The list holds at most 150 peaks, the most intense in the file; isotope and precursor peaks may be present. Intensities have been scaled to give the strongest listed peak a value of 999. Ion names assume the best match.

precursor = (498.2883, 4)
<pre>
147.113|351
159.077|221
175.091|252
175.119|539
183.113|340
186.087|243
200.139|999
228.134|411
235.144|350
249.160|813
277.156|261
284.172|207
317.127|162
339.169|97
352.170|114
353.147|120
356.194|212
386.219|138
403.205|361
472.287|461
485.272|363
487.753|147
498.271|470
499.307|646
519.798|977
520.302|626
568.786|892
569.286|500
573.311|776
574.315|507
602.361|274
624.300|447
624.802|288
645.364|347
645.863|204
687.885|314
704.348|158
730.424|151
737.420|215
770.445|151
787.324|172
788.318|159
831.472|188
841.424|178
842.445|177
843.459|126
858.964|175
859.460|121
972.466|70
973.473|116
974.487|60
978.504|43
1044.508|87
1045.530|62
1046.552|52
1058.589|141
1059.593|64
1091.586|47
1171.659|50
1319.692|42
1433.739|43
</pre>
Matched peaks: 147.11 (y1); 249.16 (a2); 277.16 (b2); 602.36 (y5); 730.42 (y6); 831.47 (y7); 1058.59 (y10); 1059.59 (y10 iso1); 1171.66 (y11)
Sequence: LYVSVKEIGGLTQVNKNK
P(correct): 90%
Modifications: none; Chemical formula: C89H152N24O27; Share of listed intensity explained: 13%; Backbone bonds with an ion: 7 of 17; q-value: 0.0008; Protein match: AT-rich interactive domain-containing protein 1A (Arid1a, A2BH40); Precursor neutral mass: 1989.124 Da

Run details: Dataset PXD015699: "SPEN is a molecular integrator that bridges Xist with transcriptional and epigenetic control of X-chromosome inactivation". Sample source (organism): Mus musculus. Recorded for this sample: material: nuclear extract; extract: GFP-trap immunoprecipitate. Digestion of the proteins employed trypsin. MS/MS on Q Exactive HF-X, fragmentation by HCD.